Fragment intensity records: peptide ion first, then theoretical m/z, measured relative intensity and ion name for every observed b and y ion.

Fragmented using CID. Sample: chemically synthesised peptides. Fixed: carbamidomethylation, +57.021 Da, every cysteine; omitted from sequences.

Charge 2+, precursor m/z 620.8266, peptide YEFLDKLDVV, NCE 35
217.155 6 y2
287.184 1 y5++
293.113 40 b2
332.182 1 y3
401.239 1 y7++
440.182 18 b3
445.266 3 y4
455.239 7 b7++
512.753 14 b8++
539.295 4 y9++
553.266 30 b4
562.287 100 b9++
573.361 8 y5
668.293 14 b5
688.388 25 y6
796.388 5 b6
801.472 21 y7
909.472 7 b7
948.540 61 y8
1024.499 36 b8
1077.583 3 y9
1123.567 31 b9

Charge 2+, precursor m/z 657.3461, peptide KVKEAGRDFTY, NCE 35
228.171 6 b2
283.129 6 y2
307.187 1 b6++
351.166 2 y5++
356.266 4 b3
385.238 2 b7++
415.196 1 y7++
430.197 3 y3
442.751 8 b8++
485.308 7 b4
516.285 15 b9++
543.764 78 y9++
545.224 5 y4
556.345 6 b5
566.809 100 b10++
593.299 41 y10++
613.367 3 b6
701.325 3 y5
758.347 20 y6
769.468 3 b7
829.384 45 y7
884.495 12 b8
958.427 47 y8
1031.563 5 b9
1086.521 34 y9
1132.611 1 b10
1185.590 21 y10

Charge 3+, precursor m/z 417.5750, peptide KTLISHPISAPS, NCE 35
172.121 1 b3++
203.103 21 y2
230.150 1 b2
272.179 1 b5++
274.140 1 y3
340.708 10 b6++
343.234 1 b3
361.172 1 y4
389.235 3 b7++
398.203 3 y8++
445.777 6 b8++
456.318 1 b4
474.256 1 y5
489.293 6 b9++
511.287 8 y10++
524.811 100 b10++
543.350 1 b5
561.811 31 y11++
571.309 1 y6
573.338 6 b11++
680.409 7 b6
708.367 1 y7
777.462 1 b7
890.546 2 b8
908.484 1 y9

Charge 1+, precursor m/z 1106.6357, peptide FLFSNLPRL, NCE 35
385.256 39 y3
408.228 6 b3
495.260 3 b4
498.340 25 y4
609.303 15 b5
612.383 15 y5
699.415 15 y6
722.387 57 b6
819.440 4 b7
846.483 15 y7
959.567 10 y8
975.541 100 b8

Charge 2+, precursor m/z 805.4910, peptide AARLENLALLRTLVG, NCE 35
288.192 1 y3
299.183 14 b3
384.722 4 b7++
386.258 1 y7++
389.239 1 y4
412.267 7 b4
420.240 2 b8++
476.782 6 b9++
478.319 2 y9++
533.324 3 b10++
535.340 1 y10++
541.309 37 b5
545.341 15 y5
611.375 41 b11++
655.352 11 b6
656.403 4 y12++
658.425 19 y6
661.899 16 b12++
718.441 40 b13++
734.454 14 y13++
767.975 100 b14++
768.436 100 b7
769.972 11 y14++
771.509 21 y7
839.473 26 b8
842.546 33 y8
952.557 46 b9
955.630 23 y9
1065.641 27 b10
1069.673 72 y10
1198.715 19 y11
1221.743 1 b11
1311.799 33 y12
1322.790 1 b12

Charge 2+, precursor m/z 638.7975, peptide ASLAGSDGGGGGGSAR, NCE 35
246.156 4 y2
272.160 11 b3
333.188 3 y3
338.162 1 y9++
343.198 20 b4
390.210 6 y4
400.219 5 b5
439.192 1 y11++
447.231 9 y5
467.702 4 y12++
487.251 6 b6
503.221 34 y13++
504.252 16 y6
559.763 56 y14++
561.274 22 y7
602.278 21 b7
603.279 13 y15++
618.295 20 y8
659.299 4 b8
675.317 54 y9
716.321 5 b9
773.342 7 b10
790.344 39 y10
830.364 4 b11
877.376 35 y11
887.385 4 b12
934.397 100 y12
944.407 3 b13
1005.434 28 y13
1031.439 3 b14
1102.476 4 b15
1118.518 1 y14
1205.551 1 y15

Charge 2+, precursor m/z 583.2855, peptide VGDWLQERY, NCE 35
182.081 3 y1
272.124 18 b3
298.145 1 y4++
338.182 22 y2
354.687 1 y5++
447.727 7 y6++
458.203 17 b4
467.225 46 y3
492.749 53 b8++
505.241 9 y7++
533.751 3 y8++
571.287 35 b5
595.283 100 y4
699.346 13 b6
708.367 74 y5
828.389 8 b7
894.447 26 y6
984.490 7 b8
1009.474 14 y7
1066.495 16 y8

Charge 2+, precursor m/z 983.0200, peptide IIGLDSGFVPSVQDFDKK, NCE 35
275.208 2 y2
284.197 1 b3
390.235 2 y3
397.281 1 b4
512.308 5 b5
532.275 3 y9++
537.303 7 y4
599.340 2 b6
652.330 6 y5
655.343 1 y11++
656.361 1 b7
727.370 6 y13++
780.389 7 y6
803.430 4 b8
841.425 6 y15++
869.936 17 y16++
879.457 4 y7
902.498 22 b9
926.478 4 y17++
966.489 8 y8
999.551 1 b10
1063.542 100 y9
1086.583 1 b11
1162.610 15 y10
1185.651 2 b12
1309.679 6 y11
1313.710 2 b13
1366.700 11 y12
1428.737 1 b14
1453.732 15 y13
1568.759 7 y14
1575.805 2 b15
1690.832 3 b16
1738.865 1 y16
1818.927 1 b17

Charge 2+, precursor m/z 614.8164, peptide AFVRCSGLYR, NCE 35
175.119 15 y1
219.113 25 b2
298.164 2 y5++
318.181 7 b3
338.182 16 y2
361.176 3 b6++
378.179 2 y6++
446.229 9 b8++
451.266 17 y3
456.229 9 y7++
474.282 26 b4
505.764 32 y8++
508.288 34 y4
527.761 11 b9++
579.298 17 y9++
595.320 34 y5
634.313 10 b5
721.345 14 b6
755.350 97 y6
778.366 20 b7
891.451 100 b8
911.452 2 y7
1010.520 3 y8
1054.514 93 b9

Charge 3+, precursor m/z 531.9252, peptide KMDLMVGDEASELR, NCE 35
175.119 4 y1
188.088 1 b3++
252.642 4 y4++
260.143 1 b2
288.161 28 y5++
288.203 28 y2
310.151 1 b5++
352.682 4 y6++
359.685 16 b6++
375.170 2 b3
388.196 7 b7++
410.196 7 y7++
417.246 26 y3
438.707 19 y8++
445.709 9 b8++
488.241 32 y9++
488.254 32 b4
504.278 100 y4
510.230 50 b9++
545.749 35 b10++
553.761 4 y10++
575.315 57 y5
589.265 25 b11++
610.303 1 y11++
619.294 40 b5
653.786 24 b12++
667.816 2 y12++
704.357 11 y6
710.328 16 b13++
718.363 39 b6
733.337 2 y13++
775.384 10 b7
819.384 5 y7
876.406 13 y8
890.411 9 b8
975.474 1 y9
1019.454 10 b9
1090.491 2 b10
1106.515 1 y10
1177.523 1 b11
1306.565 1 b12

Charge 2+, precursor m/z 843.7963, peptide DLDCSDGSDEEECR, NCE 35
335.150 26 y2
344.145 11 b3
464.192 37 y3
504.176 15 b4
591.208 14 b5
592.212 3 y10++
593.235 48 y4
672.227 58 y11++
706.235 32 b6
722.277 36 y5
729.741 100 y12++
763.256 10 b7
786.283 8 y13++
837.304 27 y6
850.288 3 b8
924.336 28 y7
965.315 19 b9
981.358 87 y8
1094.358 22 b10
1096.385 68 y9
1183.417 70 y10
1223.401 22 b11
1343.447 23 y11
1352.443 18 b12
1458.474 11 y12
1512.474 8 b13

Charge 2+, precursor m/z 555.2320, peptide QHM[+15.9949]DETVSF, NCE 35
166.086 19 y1
253.118 84 y2
266.125 2 b2
329.118 1 b5++
352.187 6 y3
379.642 1 b6++
413.160 2 b3
429.177 18 b7++
453.234 7 y4
472.693 83 b8++
491.203 8 y8++
528.187 17 b4
582.277 2 y5
657.230 9 b5
697.304 2 y6
758.277 11 b6
844.339 2 y7
857.346 100 b7
944.378 31 b8

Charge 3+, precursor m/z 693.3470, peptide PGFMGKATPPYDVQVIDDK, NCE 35
262.140 6 y2
295.163 1 y5++
302.150 6 b3
345.176 1 b7++
359.193 2 y6++
377.167 5 y3
395.699 1 b8++
408.727 1 y7++
433.190 4 b4
444.226 5 b9++
466.240 1 y8++
490.212 10 b5
490.251 10 y4
492.752 4 b10++
574.284 8 b11++
589.319 10 y5
596.298 2 y10++
618.307 6 b6
631.797 15 b12++
644.825 100 y11++
681.332 13 b13++
689.344 1 b7
695.348 1 y12++
717.378 9 y6
730.867 1 y13++
745.361 6 b14++
790.392 38 b8
794.895 9 b15++
794.914 9 y14++
816.446 11 y7
823.425 11 y15++
851.437 6 b16++
887.444 1 b9
888.945 14 y16++
908.951 14 b17++
931.473 13 y8
962.480 17 y17++
966.464 5 b18++
984.497 1 b10
990.990 17 y18++
1094.536 6 y9
1147.560 1 b11
1191.589 12 y10
1262.587 2 b12
1288.642 5 y11
1361.656 1 b13
1389.690 1 y12
1489.714 1 b14